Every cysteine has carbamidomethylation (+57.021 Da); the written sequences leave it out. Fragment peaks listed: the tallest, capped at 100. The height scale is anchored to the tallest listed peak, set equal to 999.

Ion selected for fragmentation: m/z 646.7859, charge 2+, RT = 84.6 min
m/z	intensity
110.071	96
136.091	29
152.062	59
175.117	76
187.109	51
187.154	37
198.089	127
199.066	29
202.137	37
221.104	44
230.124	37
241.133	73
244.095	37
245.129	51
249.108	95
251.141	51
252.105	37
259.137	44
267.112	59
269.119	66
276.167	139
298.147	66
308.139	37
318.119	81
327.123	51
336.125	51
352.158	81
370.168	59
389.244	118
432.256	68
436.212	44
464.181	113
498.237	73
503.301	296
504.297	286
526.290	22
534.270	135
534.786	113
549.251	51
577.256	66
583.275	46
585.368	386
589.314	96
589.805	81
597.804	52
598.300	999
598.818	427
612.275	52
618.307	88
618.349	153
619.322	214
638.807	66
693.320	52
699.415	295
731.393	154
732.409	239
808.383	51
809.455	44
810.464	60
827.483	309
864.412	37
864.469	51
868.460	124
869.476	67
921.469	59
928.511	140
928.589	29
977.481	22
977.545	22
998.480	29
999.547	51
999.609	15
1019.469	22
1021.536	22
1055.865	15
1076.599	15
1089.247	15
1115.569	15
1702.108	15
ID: AGS(ph)EHIDAGLSR [90%]
Chemical formula: C49H82N17O22P
Cleavages seen: 5 of 11
Observed mass: 1291.557 Da
Order not fixed by the main ion series: A1-E4, I6-D7, G9-S11
Fragment matches:
- 110.071: immonium H
- 175.117: y1
- 198.089: b3-H3PO4
- 245.129: y2-NH3
- 432.256: y4
- 464.181: b5-H3PO4
- 503.301: y5
- 597.804: parent-H3PO4²⁺
- 731.393: y7
- 868.460: y8

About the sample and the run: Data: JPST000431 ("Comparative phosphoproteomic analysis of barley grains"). Sample details: organism: Hordeum vulgare; material: seed embryo; extract: phosphopeptide enrichment (HAMMOC). Proteins were proteolysed with trypsin. The peptides were measured on TripleTOF 5600.